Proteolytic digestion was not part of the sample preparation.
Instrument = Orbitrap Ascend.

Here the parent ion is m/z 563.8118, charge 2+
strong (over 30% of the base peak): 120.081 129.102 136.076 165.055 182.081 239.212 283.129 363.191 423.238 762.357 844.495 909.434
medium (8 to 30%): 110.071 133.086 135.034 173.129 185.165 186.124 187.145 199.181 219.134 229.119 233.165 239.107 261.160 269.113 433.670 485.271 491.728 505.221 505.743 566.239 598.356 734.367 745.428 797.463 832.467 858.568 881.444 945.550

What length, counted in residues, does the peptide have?
10 residues in total.

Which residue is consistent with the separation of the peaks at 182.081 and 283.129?
gap=101.048; residue=threonine (T); residue mass=101.048

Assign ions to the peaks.
182.081 y1 +Y
283.129 y2 +T
186.124 b2 +GK
485.271 b5 +EGI
598.356 b6 +L
745.428 b7 +F
844.495 b8 +V
945.550 b9 +T
233.165 internal LF-CO
261.160 internal LF
120.081 imm(F)
136.076 imm(Y)

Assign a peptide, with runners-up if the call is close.
GKEGILFVTY
Probability: 99%

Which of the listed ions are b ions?
b2, b5, b6, b7, b8 and b9.

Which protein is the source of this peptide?
Epithelial splicing regulatory protein 1 (ESRP1, Q6NXG1), residues 355 to 364.